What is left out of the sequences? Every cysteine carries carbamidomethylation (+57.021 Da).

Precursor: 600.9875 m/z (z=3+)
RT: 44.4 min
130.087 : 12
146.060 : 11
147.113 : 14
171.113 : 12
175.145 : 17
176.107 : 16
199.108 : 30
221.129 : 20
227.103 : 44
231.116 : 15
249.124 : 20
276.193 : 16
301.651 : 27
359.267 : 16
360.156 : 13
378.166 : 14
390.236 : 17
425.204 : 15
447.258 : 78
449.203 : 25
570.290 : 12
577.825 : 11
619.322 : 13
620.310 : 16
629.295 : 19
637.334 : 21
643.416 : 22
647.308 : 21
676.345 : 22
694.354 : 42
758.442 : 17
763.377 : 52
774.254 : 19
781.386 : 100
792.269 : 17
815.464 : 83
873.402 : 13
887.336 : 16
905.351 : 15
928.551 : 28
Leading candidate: FTEAPTPELGDGQVLVK [good, 90%]
Molecular formula: C81H129N19O27 | Theoretical neutral mass: 1799.9305 Da | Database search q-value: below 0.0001 | Protein match: Enoyl reductase (ER) domain-containing protein (FUG_LOCUS323973, A0A2H3FW58) | Residues: 27-43
Matched peaks:
| m/z | ion |
|---|---|
| 130.087 | y1-NH3 |
| 147.113 | y1 |
| 221.129 | a2 |
| 231.116 | b2-H2O |
| 249.124 | b2 |
| 359.267 | y3 |
| 360.156 | b3-H2O |
| 378.166 | b3 |
| 425.204 | int(PTPE) |
| 449.203 | b4 |
| 577.825 | y11 2+ |
| 629.295 | b6-H2O |
| 643.416 | y6 |
| 647.308 | b6 |
| 758.442 | y7 |
| 815.464 | y8 |
| 873.402 | b8 |
| 928.551 | y9 |

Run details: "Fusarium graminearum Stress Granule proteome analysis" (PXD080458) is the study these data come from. Sample: Fusarium graminearum. The sample: extract: stress granule-enriched fraction. The protein sample was treated with trypsin for digestion. Instrument: Q Exactive.